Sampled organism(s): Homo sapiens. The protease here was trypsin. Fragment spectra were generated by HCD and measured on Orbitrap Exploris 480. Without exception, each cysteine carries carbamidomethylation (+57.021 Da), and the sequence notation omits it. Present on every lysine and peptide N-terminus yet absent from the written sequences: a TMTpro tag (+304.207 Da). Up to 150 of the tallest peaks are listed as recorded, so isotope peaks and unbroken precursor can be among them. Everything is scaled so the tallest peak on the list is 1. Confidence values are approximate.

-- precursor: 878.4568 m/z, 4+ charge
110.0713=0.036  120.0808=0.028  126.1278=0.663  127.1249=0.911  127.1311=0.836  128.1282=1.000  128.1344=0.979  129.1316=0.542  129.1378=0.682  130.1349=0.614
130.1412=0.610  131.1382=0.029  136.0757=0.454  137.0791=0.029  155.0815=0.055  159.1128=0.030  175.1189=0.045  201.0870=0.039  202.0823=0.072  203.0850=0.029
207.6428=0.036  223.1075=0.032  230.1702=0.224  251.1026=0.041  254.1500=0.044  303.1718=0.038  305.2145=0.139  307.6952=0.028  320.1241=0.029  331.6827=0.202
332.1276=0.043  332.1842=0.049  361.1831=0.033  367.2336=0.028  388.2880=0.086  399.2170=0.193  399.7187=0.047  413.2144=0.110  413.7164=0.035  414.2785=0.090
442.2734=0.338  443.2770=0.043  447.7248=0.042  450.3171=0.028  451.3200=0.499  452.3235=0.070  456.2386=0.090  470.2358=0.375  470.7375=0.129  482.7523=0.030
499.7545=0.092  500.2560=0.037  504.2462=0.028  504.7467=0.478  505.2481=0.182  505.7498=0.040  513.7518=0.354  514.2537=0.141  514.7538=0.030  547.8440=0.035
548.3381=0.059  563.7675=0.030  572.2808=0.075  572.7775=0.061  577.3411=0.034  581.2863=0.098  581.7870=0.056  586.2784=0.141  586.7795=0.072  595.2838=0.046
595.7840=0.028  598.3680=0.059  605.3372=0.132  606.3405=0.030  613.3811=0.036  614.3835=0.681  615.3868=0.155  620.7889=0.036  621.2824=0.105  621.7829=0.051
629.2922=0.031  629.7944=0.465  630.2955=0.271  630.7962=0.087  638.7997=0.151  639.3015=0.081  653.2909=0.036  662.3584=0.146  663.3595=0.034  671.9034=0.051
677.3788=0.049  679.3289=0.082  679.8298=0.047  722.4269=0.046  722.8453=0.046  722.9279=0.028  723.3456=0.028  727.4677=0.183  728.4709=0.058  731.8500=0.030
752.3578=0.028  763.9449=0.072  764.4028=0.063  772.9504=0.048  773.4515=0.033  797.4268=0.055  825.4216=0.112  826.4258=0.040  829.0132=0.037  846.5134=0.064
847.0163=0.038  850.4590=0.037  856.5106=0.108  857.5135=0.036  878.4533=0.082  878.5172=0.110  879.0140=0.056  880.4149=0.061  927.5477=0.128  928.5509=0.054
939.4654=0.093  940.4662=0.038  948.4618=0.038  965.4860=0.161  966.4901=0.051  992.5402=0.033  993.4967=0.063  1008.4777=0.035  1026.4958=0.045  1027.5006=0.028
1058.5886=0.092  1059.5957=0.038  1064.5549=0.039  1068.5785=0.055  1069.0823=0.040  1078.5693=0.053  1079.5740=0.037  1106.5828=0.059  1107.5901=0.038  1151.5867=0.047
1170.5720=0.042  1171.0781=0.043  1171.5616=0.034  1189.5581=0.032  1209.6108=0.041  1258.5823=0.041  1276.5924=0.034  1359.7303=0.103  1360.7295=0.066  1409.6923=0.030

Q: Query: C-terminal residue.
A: Lysine, K.

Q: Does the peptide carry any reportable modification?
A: No reportable modification.

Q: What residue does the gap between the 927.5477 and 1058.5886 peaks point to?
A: With a residue mass of 131.0405, methionine (M) matches the gap of 131.0409.

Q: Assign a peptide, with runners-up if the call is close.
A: HYGYNSYSVSNSEKDIMAEIYK [99%]

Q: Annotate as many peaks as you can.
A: 128.1282 tag reporter | 128.1344 tag reporter | 127.1249 tag reporter | 127.1311 tag reporter | 129.1378 tag reporter | 614.3835 y2 | 126.1278 tag reporter | 130.1349 tag reporter | 130.1412 tag reporter | 129.1316 tag reporter | 451.3200 y1 | 504.7467 b6-H2O++ | 629.7944 b8-H2O++ | 136.0757 imm. Y | 470.2358 b5++ | 513.7518 b6++ | 442.2734 b1 | 630.2955 b8-H2O++ iso1 | 331.6827 b3++ | 727.4677 y3 | 505.2481 b6-H2O++ iso1 | 615.3868 y2 iso1 | 638.7997 b8++ | 662.3584 b3 | 514.2537 b6++ iso1 | 586.2784 b7-H2O++ | 305.2145 intact tag | 605.3372 b2 | 470.7375 b5++ iso1 | 927.5477 y5 | 825.4216 b4 | 413.2144 b4++ | 856.5106 y4 | 939.4654 b5 | 1058.5886 y6 | 414.2785 a1 | 630.7962 b8-H2O++ iso2 | 679.3289 b9-H2O++ | 878.4533 p++++ | 639.3015 b8++ iso1 | 202.0823 int(NS) | 586.7795 b7-H2O++ iso1 | 452.3235 y1 iso1 | 548.3381 int(KD) | 728.4709 y3 iso1 | 1068.5785 y13++ | 797.4268 a4 | 928.5509 y5 iso1 | 332.1842 b3++ iso1 | 677.3788 int(EKD) | 679.8298 b9-H2O++ iso1 | 722.8453 b10-H2O++ | 595.2838 b7++ | 1026.4958 b6 | 1171.0781 b15++ iso1 | 443.2770 b1 iso1 | 332.1276 int(MAE) | 1170.5720 b15++ | 1258.5823 b8-H2O | 251.1026 int(SY) | 505.7498 b6-H2O++ iso2 | 1069.0823 y13++ iso1 | 826.4258 b4 iso1 | 201.0870 int(AE) | 303.1718 b2++ | 1059.5957 y6 iso1 | 940.4662 b5 iso1 | 857.5135 y4 iso1 | 110.0713 imm. H | 1008.4777 b6-H2O | 413.7164 b4++ iso1 | 1276.5924 b8 | 577.3411 a2 | 663.3595 b3 iso1 | 1189.5581 b7 | 223.1075 int(SY-CO) | 731.8500 b10++ | 514.7538 b6++ iso2 | 606.3405 b2 iso1 | 203.0850 int(MA) | 137.0791 imm. Y iso1 | 131.1382 tag reporter | 307.6952 y2++ | 595.7840 b7++ iso1 | 723.3456 b10-H2O++ iso1 | 1027.5006 b6 iso1

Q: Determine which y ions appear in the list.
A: y1, y2, y3, y4, y5, y6 and y13.